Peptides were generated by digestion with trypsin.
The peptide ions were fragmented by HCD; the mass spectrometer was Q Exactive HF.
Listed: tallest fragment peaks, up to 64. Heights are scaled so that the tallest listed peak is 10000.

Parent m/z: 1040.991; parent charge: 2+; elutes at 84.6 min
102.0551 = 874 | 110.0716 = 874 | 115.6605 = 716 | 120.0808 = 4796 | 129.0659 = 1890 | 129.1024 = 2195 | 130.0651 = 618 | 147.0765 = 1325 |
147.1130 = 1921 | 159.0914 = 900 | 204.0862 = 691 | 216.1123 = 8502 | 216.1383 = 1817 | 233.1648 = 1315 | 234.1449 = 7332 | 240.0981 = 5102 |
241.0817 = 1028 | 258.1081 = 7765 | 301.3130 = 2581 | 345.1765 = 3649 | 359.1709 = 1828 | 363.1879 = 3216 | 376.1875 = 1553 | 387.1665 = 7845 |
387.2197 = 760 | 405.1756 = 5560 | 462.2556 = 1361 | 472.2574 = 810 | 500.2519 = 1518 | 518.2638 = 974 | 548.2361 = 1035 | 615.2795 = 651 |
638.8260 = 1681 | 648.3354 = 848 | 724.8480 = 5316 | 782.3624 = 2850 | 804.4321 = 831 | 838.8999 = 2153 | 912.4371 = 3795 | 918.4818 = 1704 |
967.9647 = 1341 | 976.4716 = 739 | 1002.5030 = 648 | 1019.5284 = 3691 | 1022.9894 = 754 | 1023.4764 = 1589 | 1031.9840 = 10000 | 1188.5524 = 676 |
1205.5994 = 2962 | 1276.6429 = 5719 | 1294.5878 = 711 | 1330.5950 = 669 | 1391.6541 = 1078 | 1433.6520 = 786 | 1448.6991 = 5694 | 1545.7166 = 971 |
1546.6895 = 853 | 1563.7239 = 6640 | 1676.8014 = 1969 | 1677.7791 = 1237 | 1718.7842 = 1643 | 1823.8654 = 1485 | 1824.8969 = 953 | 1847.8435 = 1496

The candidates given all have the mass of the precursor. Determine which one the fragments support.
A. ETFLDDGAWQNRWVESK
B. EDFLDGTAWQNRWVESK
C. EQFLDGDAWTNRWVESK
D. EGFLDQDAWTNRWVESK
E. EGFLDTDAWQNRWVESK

C, that is, EQFLDGDAWTNRWVESK.

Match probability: 99%
Explained peaks: 1031.98: precursor-H2O²⁺ | 387.17: b3-H2O | 258.11: b2 | 234.14: y2 | 1563.72: y13 | 1276.64: y10 | 1448.70: y12 | 405.18: b3 | 724.85: y12²⁺ | 240.10: b2-H2O | 120.08: imm F | 912.44: y15²⁺ | 1019.53: y8 | 345.18: y3-H2O | 363.19: y3 | 1205.60: y9 | 782.36: y13²⁺ | 129.10: y1-H2O | 838.90: y14²⁺ | 1676.80: y14 | 147.11: y1 | 359.17: internal AWT | 216.14: y2-H2O | 918.48: y7 | 638.83: y10²⁺ | 1718.78: b14 | 376.19: internal FLD | 500.25: b4-H2O | 1847.84: b15 | 1823.87: y15 | 462.26: y4 | 967.96: y16-NH3²⁺ | 1391.65: y11 | 241.08: b2-NH3 | 518.26: b4 | 1545.72: y13-H2O | 159.09: imm W | 102.06: a1 | 1546.69: y13-NH3 | 648.34: y5 | 804.43: y6 | 1433.65: b12 | 976.47: y16²⁺ | 615.28: b5-H2O | 1002.50: y8-NH3